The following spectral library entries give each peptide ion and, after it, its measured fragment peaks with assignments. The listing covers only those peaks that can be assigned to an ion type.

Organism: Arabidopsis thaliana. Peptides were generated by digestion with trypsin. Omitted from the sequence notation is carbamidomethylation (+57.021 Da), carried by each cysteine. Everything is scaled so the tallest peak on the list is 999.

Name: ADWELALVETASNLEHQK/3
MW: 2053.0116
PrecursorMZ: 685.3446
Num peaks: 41
147.11 59 y1
157.13 77 internal LA-28
159.08 101 a2
159.09 999 W immonium
185.13 222 internal LA
185.16 94 internal LV-28
187.07 87 b2
213.16 81 internal LV
229.12 66 internal VE
258.14 53 y2-17
275.17 75 y2
284.20 75 internal ALV
288.13 73 internal WE-28
296.16 55 internal ELA-18
298.21 127 internal LAL
314.17 106 internal ELA
316.13 178 internal WE
355.14 80 b3-18
373.15 97 b3
412.23 199 y3
427.26 92 internal ELAL
429.21 70 internal WEL
431.15 64 internal DWE
500.25 59 internal WELA
502.19 107 b4
541.27 109 y4
578.78 52 y10^2
628.31 103 y11^2
654.36 61 y5
720.38 123 y13^2
768.39 149 y6
776.92 137 y14^2
841.44 52 y15^2
855.43 295 y7
926.47 221 y8
1010.48 67 y9-17
1027.52 323 b9
1138.55 60 y10-18
1156.56 396 y10
1255.62 205 y11
1368.71 68 y12
Conf.: 0.99